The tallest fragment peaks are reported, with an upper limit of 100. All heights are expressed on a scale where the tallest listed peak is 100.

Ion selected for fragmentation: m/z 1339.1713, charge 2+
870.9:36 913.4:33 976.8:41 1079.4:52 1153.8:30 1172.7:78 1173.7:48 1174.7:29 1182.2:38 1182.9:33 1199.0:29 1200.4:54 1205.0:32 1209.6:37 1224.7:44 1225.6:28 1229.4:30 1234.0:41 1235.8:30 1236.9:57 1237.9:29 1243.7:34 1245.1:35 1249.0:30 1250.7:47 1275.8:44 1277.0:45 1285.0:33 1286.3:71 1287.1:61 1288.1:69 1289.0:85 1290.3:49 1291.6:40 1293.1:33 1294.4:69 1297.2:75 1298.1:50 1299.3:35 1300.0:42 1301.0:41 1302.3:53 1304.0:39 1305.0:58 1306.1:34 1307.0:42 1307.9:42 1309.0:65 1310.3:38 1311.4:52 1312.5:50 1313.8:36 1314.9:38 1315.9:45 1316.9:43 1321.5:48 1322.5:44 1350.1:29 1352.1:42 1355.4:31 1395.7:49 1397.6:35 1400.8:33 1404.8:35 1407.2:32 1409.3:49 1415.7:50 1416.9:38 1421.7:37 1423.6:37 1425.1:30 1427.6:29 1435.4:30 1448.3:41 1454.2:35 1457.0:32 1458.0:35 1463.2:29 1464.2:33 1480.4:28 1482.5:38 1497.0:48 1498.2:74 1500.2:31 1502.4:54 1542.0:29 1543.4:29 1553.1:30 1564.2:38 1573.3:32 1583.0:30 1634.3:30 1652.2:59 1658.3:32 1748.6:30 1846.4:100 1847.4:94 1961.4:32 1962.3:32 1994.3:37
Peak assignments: no ion series assigned
Top candidate: EMLM(+15.99)PVDPNATIIM(+15.99)LGTGTGIAPFR (0.50) or EM(+15.99)LMPVDPNATIIM(+15.99)LGTGTGIAPFR (0.40)
These differ only in where the modification sits.
Precursor neutral mass: 2676.328 Da

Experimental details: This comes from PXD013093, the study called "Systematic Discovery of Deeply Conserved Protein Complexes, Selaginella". Sample origin: Selaginella moellendorffii. Experimental condition: run type: fraction series; material: green tissue; extract: native protein extract, size exclusion chromatography; fraction: SEC fraction 26. Proteins were cut into peptides with trypsin. What were the spectra measured on? Orbitrap Fusion Lumos. Low-resolution MS/MS; allow 0.5 m/z on fragment masses.